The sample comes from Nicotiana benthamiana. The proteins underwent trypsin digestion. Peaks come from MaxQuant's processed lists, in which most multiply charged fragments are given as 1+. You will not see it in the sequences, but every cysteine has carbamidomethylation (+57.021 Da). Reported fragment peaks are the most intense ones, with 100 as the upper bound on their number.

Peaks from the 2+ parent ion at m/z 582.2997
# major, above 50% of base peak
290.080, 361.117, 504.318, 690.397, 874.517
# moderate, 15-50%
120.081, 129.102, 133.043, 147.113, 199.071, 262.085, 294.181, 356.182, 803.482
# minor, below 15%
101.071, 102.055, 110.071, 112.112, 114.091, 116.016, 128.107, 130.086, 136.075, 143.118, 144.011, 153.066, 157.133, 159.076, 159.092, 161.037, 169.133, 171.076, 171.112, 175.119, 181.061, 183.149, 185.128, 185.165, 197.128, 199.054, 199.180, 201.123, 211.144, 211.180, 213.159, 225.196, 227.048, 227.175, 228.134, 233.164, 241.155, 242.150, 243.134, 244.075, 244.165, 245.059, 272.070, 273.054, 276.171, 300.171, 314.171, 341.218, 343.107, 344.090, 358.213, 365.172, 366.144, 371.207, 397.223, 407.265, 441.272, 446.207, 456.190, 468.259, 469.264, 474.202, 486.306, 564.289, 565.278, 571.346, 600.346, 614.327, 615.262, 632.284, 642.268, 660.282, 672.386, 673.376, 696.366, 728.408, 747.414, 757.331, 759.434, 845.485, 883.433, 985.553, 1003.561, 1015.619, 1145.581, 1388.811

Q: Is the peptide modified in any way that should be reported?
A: None.

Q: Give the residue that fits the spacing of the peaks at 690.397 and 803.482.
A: The step is 113.085; leucine or isoleucine (L/I) has residue mass 113.084 and matches it.

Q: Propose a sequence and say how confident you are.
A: CEALWPIFK (0.99)

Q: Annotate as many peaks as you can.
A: 102.055: imm(E), 120.081: imm(F), 129.102: y1-H2O, 130.086: y1-NH3, 133.043: a1, 147.113: y1, 157.133: int. AL-CO, 159.092: imm(W), 183.149: int. PI-CO, 185.128: int. AL, 211.144: int. PI, 262.085: a2, 272.070: b2-H2O, 276.171: y2-H2O, 290.080: b2, 294.181: y2, 300.171: int. LW, 314.171: int. EAL, 343.107: b3-H2O, 358.213: int. PIF, 361.117: b3, 371.207: int. ALW, 397.223: int. LWP, 407.265: y3, 446.207: a4, 456.190: b4-H2O, 468.259: int. ALWP, 474.202: b4, 486.306: y4-H2O, 504.318: y4, 632.284: a5, 642.268: b5-H2O, 660.282: b5, 673.376: y5-NH3, 690.397: y5, 757.331: b6, 803.482: y6, 874.517: y7, 985.553: y8-H2O, 1003.561: y8

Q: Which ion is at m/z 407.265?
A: m/z 407.265 is due to y3, that is, the last 3 residues (IFK), charge 1+.

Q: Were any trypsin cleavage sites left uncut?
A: No missed sites.

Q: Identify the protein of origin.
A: Protein BUD31 homolog 2 (LOC104238938, A0A1U7XI70, Nicotiana sylvestris), residues 43 to 51; it is shared, with other genes numbering 4.